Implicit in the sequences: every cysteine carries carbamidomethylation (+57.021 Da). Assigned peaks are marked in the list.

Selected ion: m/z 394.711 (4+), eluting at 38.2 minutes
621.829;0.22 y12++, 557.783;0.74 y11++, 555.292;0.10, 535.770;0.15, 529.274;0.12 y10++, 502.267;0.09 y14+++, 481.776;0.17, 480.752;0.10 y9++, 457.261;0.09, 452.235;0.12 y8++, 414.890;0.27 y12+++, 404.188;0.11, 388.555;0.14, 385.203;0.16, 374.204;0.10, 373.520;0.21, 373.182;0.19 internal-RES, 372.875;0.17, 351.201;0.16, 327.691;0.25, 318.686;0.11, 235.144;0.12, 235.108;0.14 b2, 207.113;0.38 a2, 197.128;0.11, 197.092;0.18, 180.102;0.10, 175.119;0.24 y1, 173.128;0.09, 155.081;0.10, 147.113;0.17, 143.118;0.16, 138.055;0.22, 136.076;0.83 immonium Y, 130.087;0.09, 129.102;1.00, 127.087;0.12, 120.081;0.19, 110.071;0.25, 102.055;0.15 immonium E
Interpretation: AYVKGPGN[Deamidated]GRESAIR
Reliability: fair, 80%

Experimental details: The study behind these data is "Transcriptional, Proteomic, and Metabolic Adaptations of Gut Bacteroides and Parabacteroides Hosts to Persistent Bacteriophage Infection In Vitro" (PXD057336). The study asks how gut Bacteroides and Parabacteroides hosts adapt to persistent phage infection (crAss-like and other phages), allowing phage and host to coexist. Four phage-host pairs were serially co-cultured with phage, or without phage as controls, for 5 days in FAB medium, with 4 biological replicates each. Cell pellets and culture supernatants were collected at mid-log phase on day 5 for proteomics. For digestion, trypsin was used. Mass spectrometer Orbitrap Exploris 480, fragmentation HCD.